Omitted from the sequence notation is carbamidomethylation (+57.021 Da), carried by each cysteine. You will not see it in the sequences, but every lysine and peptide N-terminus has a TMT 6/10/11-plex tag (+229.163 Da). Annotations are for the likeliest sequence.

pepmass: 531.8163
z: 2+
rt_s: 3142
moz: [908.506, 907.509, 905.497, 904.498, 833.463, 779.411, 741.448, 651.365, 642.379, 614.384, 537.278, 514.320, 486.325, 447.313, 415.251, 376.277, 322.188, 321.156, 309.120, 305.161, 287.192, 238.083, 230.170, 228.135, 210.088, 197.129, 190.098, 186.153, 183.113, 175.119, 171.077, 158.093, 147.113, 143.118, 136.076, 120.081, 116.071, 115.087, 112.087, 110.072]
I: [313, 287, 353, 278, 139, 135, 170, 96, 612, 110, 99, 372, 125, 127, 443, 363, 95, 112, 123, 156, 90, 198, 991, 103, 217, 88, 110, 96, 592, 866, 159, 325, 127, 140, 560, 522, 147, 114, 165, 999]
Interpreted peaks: 175.119 y1+ +R; 322.188 y2+ +F; 287.192 b1+ +G; 415.251 b2+ +Q; 514.320 b3+ +V; 642.379 b4+ +Q; 741.448 b5+ +V; 158.093 y1-NH3+; 305.161 y2-NH3+; 486.325 a3+; 614.384 a4+; 112.087 immonium R-NH3; 120.081 immonium F; 230.170 whole tag
Putative peptide: GQVQVFR
Reliability: 0.99
Modified residues: only the fixed ones
Error: -0.4 ppm
Matched intensity: 45%
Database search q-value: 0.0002
Source protein: Carbonic anhydrase 3, isoform A (CAH3, Q9W3C8)
Organism: Drosophila melanogaster
Measured neutral mass: 1061.618 Da

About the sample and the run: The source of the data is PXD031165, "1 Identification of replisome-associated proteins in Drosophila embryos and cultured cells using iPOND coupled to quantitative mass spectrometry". Species of origin: Drosophila melanogaster. Conditions of this sample: extract: iPOND streptavidin pull-down of EdU-labelled nascent chromatin; multiplexed conditions: EdU pulse and thymidine chase replicates. Enzyme: trypsin. Fragmentation technique: HCD.